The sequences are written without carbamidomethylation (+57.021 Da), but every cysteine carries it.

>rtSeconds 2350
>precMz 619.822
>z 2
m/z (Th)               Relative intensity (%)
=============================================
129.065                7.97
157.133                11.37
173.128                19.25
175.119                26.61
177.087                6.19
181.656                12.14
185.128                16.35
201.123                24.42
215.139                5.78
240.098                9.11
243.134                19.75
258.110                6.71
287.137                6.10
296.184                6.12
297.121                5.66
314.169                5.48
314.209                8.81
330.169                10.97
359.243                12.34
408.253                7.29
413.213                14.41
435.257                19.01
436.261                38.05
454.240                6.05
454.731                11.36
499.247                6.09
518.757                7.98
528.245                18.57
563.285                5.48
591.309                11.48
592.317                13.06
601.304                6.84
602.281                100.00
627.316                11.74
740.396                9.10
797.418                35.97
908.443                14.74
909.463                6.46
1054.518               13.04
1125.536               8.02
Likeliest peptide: LAEQGLVDHEK
Probability: 99%
Lower-ranked matches: none close
PTMs: none | Molecular formula: C53H87N15O19 | Taxon: Mycobacterium tuberculosis
Fragment annotation:
157.133 → a2
185.128 → b2
314.169 → b3
413.213 → y3
454.240 → y8-H2O++
454.731 → y8-NH3++
499.247 → b5
518.757 → y9-H2O++
528.245 → y4
563.285 → y10++
627.316 → y5
740.396 → y6
797.418 → y7
908.443 → y8-NH3
1054.518 → y9
1125.536 → y10

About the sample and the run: The biological source of the sample is Mycobacterium tuberculosis H37Rv. Cleaved with trypsin. Acquisition was done on Orbitrap Eclipse.